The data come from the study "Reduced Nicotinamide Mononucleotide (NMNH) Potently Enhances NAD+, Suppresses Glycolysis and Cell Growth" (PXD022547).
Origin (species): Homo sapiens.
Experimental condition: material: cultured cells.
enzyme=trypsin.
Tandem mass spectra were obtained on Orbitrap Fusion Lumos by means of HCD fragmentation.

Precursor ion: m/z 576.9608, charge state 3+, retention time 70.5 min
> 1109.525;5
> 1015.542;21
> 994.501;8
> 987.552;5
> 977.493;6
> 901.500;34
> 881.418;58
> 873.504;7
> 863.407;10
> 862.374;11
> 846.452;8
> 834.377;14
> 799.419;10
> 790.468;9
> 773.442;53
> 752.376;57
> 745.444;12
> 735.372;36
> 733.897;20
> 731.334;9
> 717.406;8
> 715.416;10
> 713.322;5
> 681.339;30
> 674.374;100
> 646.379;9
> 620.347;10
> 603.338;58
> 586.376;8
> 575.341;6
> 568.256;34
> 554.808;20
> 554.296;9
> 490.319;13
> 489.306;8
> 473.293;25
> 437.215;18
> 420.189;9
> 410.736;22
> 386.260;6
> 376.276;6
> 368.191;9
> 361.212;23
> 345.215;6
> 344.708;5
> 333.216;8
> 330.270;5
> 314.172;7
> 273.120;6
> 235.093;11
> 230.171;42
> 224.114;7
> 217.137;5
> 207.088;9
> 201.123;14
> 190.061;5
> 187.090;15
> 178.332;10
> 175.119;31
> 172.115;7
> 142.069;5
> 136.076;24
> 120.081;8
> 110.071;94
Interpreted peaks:
- y1 +R, 175.12
- y3 +FD, 437.22
- y4 +M, 568.26
- y5 +L, 681.34
- y6 +A, 752.38
- y7 +E, 881.42
- y8 +L, 994.50
- y9 +D, 1109.53
- y10²⁺ +K[+229.1629], 733.90
- y11²⁺ +M, 799.42
- b3 +MMK[+229.1629], 620.35
- b4 +D, 735.37
- b4²⁺, 368.19
- b6 +LE, 977.49
- y2-NH3, 273.12
- y3-NH3, 420.19
- y7-H2O, 863.41
- a2, 235.09
- int(LEA), 314.17
- int(K[+229.1629]DL), 586.38
- int(K[+229.1629]DLE), 715.42
- Imm-F, 120.08
- whole tag, 230.17
ID: MMK[+229.1629]DLEALMFDR [0.99]
Monoisotopic mass: 1727.8612 Da | Error: -0.3 ppm | Explained intensity: 38% | Bond coverage: 10 of 11 | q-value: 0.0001 | Protein: Phosphoglucomutase-1 (PGM1, P36871) | Position in protein: 441-452 | Residues whose order the peaks leave open: F10-D11